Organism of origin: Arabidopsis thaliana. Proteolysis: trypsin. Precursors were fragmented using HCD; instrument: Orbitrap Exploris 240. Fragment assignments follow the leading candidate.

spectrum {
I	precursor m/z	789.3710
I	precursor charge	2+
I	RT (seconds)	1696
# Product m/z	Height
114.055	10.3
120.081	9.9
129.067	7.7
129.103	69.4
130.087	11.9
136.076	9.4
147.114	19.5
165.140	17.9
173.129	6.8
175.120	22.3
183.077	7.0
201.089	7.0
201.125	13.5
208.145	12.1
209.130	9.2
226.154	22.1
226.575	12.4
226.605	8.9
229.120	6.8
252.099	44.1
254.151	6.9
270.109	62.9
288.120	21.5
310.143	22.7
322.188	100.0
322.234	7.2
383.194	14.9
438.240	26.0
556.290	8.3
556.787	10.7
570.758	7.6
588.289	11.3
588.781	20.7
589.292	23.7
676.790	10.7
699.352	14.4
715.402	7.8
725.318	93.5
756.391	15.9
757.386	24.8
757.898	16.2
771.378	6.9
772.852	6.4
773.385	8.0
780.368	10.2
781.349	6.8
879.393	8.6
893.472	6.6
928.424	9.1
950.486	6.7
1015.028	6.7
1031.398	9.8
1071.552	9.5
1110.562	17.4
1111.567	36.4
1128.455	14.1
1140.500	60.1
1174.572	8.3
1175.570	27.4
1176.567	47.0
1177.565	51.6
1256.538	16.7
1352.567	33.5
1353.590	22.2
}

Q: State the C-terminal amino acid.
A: R, that is, arginine.

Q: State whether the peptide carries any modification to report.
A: No modifications to list.

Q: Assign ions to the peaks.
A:
- y2, 322.188
- y12^2, 725.318
- y9, 1140.500
- y11, 1352.567
- b4, 438.240
- int(PPD), 310.143
- y1, 175.120
- b2, 226.154
- b11, 1256.538
- y5, 699.352
- b2-H2O, 208.145
- y11^2, 676.790
- p-H2O^2, 780.368
- imm(F), 120.081
- imm(Y), 136.076
- b2-NH3, 209.130
- y7, 928.424
- b8, 879.393
- y9^2, 570.758

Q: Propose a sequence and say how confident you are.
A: KPPDPDNDVYDFR
Match confidence: 99%